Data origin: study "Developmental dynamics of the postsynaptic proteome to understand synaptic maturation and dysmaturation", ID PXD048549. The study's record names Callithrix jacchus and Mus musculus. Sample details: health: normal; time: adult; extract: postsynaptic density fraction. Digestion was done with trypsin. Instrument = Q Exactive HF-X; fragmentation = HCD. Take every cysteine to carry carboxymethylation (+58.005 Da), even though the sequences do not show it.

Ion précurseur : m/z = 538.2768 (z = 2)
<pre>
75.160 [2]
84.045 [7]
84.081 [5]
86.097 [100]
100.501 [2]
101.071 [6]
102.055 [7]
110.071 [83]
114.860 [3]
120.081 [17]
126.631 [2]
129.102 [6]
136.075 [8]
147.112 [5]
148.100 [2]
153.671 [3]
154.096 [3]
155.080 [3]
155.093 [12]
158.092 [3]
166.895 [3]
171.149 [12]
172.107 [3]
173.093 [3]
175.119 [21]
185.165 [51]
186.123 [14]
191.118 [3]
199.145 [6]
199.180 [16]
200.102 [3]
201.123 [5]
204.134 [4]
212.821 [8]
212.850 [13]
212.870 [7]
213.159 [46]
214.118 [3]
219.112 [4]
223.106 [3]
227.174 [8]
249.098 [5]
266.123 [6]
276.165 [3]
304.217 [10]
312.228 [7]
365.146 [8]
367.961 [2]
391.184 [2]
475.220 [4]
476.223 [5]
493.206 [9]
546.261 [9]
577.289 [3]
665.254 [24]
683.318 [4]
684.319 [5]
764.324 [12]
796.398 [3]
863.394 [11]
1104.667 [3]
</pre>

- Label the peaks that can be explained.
  147.112 y1 | 204.134 y2 | 365.146 y3 | 493.206 y5 | 665.254 y7 | 764.324 y8 | 863.394 y9 | 213.159 b2 | 312.228 b3 | 129.102 y1-H2O | 186.123 y2-H2O | 185.165 a2 | 171.149 internal VV-CO | 199.145 internal VV | 84.081 K-NH3 immonium | 86.097 L/I immonium

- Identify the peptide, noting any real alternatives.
  #1 LVVVGDGACGK | 0.99

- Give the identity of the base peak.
  The signal at m/z 86.097 corresponds to L/I immonium, namely the immonium ion of leucine or isoleucine.

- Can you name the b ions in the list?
  b2 and b3.

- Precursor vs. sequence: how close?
  Theoretical m/z 538.2762; mass error +1.0 ppm.